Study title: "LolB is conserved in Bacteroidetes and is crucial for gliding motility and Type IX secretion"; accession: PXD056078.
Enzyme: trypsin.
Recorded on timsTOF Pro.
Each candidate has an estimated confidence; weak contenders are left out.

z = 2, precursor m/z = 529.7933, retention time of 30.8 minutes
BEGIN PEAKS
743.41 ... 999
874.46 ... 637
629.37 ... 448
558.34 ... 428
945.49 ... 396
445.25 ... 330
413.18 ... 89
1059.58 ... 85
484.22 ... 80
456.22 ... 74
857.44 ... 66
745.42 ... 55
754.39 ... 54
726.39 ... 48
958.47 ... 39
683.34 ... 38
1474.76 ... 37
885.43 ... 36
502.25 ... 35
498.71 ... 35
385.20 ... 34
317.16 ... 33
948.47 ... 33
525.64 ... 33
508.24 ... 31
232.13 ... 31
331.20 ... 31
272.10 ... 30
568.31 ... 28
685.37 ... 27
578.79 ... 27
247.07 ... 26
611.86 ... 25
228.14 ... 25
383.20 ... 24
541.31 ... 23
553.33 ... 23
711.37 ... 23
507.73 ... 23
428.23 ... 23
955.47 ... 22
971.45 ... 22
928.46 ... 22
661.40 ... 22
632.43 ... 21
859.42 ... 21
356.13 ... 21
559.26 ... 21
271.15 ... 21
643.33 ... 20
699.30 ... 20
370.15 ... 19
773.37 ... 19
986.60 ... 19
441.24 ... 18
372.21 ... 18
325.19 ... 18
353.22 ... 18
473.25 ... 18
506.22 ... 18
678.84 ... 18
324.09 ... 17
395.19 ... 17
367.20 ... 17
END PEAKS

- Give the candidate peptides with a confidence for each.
  IAMNALNVGR
How sure: confident, 99%

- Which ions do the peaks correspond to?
  228.14: int(LN), 331.20: y(3), 372.21: y(7) 2+, 428.23: y(4)-NH3, 445.25: y(4), 473.25: y(9) 2+, 484.22: b(5)-NH3, 541.31: y(5)-NH3, 558.34: y(5), 629.37: y(6), 726.39: y(7)-NH3, 743.41: y(7), 857.44: y(8)-NH3, 874.46: y(8), 928.46: y(9)-NH3, 945.49: y(9)

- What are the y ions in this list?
  y3, y4, y5, y6, y7, y8 and y9.

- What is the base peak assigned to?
  The peak at m/z 743.41 is assigned to y(7), which represents the last 7 residues (NALNVGR), charge 1+.